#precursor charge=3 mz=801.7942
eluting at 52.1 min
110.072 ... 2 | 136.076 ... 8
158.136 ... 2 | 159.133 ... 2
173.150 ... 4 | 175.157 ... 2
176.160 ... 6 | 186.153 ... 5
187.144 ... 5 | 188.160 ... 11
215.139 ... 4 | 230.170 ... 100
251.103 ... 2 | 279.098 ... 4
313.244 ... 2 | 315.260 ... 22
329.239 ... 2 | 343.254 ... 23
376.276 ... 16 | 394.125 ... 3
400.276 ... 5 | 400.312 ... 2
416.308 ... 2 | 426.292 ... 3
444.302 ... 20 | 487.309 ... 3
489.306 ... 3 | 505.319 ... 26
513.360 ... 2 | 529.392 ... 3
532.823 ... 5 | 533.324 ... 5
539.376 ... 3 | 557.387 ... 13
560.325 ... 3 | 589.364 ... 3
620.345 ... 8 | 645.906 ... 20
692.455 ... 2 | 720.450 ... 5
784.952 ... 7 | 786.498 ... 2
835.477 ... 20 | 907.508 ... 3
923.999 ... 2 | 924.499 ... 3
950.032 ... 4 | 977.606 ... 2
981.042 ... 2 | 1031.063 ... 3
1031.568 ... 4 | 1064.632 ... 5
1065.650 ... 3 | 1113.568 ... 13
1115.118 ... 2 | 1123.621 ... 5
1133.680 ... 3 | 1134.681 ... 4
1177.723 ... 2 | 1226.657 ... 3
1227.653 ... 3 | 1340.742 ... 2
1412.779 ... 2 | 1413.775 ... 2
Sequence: [TMT6plex]-ITLYDYDLLSK[TMT6plex]DEK[TMT6plex] [confident, 99%]
Modified residues: a TMT 6/10/11-plex tag on the N-terminus, a TMT 6/10/11-plex tag on K11 and a TMT 6/10/11-plex tag on K14
Elemental formula: C102[13C]12H182N19[15N]3O33
Precursor error: +2.3 ppm
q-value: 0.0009
Protein match: Dysferlin (Dysf, Q9ESD7)
Taxon: Mus musculus
Measured neutral mass: 2402.361 Da
Order not shown by the fragments: Y6-D7
Peak assignments: y(1) 376.276, y(2) 505.319, y(3) 620.345, y(4) 977.606, y(4)++ 489.306, y(5) 1064.632, y(5)++ 532.823, y(6) 1177.723, y(6)++ 589.364, y(7)++ 645.906, y(9)++ 784.952, y(11)++ 923.999, y(13)++ 1031.063, b(1) 343.254, b(2) 444.302, b(3) 557.387, b(4) 720.450, b(5) 835.477, b(7) 1113.568, b(8) 1226.657, b(12)++ 950.032, y(2)-H2O 487.309, b(2)-H2O 426.292, b(3)-H2O 539.376, a(1) 315.260, a(2) 416.308, a(3) 529.392, a(4) 692.455, internal-TL-CO 187.144, internal-TL 215.139, internal-YD-CO 251.103, internal-YD 279.098, internal-DYD 394.125, internal-SK[TMT6plex]D 560.325, immonium Y 136.076, whole tag 230.170, y(5)++ isotope 533.324, y(11)++ isotope 924.499, y(13)++ isotope 1031.568, b(8) isotope 1227.653

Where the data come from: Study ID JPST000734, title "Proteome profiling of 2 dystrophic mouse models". The sample is from Mus musculus. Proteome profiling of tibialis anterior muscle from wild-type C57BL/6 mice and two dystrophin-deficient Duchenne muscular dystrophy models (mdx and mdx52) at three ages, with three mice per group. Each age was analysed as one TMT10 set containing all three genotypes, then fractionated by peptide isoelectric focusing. The peptides come from proteins digested with trypsin. The mass spectrometer used was Q Exactive, with HCD as the fragmentation method.